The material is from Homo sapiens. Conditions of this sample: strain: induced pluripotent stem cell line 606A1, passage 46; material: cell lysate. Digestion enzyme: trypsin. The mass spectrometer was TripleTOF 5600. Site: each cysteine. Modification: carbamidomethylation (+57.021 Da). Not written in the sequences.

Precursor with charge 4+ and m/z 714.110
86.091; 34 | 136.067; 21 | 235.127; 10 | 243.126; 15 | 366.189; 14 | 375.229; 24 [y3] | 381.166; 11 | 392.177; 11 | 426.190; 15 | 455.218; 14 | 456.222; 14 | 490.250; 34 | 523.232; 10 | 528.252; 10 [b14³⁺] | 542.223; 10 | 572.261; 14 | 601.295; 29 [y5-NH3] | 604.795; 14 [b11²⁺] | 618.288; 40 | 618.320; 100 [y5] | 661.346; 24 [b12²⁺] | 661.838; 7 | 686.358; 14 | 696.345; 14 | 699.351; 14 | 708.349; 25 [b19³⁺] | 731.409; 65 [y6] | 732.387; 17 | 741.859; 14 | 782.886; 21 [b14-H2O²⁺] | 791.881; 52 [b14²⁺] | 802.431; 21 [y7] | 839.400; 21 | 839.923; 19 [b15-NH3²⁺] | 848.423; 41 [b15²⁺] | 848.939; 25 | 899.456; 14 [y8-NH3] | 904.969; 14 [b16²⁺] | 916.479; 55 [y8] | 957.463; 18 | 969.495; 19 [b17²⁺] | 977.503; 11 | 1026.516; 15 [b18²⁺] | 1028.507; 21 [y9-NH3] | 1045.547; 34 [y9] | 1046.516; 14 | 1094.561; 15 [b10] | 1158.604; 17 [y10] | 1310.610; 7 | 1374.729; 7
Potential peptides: {"KSEELVAEAHNLCTLLENAIQDTVR": "fairly confident, 90%"}
Elemental formula: C120H201N35O43S
Calculated mass: 2852.4338 Da
Protein match: Inhibitor of nuclear factor kappa-B kinase subunit beta (IKBKB, O14920)
Position in protein: 704-728
Precursor neutral mass: 2852.411 Da